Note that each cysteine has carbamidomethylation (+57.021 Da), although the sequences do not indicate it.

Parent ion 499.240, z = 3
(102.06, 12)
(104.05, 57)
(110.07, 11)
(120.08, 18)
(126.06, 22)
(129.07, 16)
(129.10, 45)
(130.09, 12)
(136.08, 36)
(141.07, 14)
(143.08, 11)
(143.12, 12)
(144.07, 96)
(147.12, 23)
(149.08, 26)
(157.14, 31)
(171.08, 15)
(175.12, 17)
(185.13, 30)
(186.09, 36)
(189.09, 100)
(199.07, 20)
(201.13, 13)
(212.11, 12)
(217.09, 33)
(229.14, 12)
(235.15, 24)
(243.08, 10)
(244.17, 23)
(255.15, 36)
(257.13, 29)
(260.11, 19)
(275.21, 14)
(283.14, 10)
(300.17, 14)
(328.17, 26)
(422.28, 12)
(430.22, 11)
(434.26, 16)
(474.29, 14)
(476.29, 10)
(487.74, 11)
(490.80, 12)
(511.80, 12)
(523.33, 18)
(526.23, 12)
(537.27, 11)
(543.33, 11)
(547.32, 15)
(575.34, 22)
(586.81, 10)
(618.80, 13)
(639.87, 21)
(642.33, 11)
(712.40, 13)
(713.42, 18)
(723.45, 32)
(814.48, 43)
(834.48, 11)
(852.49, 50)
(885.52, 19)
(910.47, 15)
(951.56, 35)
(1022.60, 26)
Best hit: MQYVDM(ox)HTWLR
Chance of being right: 99%
Modifications: oxidation on M6; Protein match: asparagine synthase (glutamine-hydrolyzing) (asnB, A0A1D2LRT6); Residues: 468-478; Protein's organism: Brochothrix thermosphacta; Order taken from the database: M1-Q2, W9-L10
Matched peaks:
175.12	y(1)
474.29	y(3)
575.34	y(4)
712.40	y(5)
430.22	y(6)++
487.74	y(7)++
537.27	y(8)++
618.80	y(9)++
260.11	b(2)
229.14	y(3)-NH3++
910.47	y(7)-CH4SO
586.81	y(9)-CH4SO++
243.08	b(2)-NH3
104.05	imm M
110.07	imm H
136.08	imm Y
Likely co-fragmented peptide: DTGGAAAVESLTFKK, 3+, precursor 498.94. Ions: y(1) 147.12, b(2) 217.09, y(2) 275.21, y(3) 422.28, y(4) 523.33, y(6) 723.45, y(7) 852.49, y(8) 951.56, y(9) 1022.60

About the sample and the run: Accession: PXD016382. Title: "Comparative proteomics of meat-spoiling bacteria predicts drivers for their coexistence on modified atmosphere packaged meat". Sample conditions: material: bacterial cells; medium: meat simulation medium; time: exponential growth phase. The protease here was trypsin. Peptides were fragmented with HCD and the spectra were recorded on Q Exactive HF-X.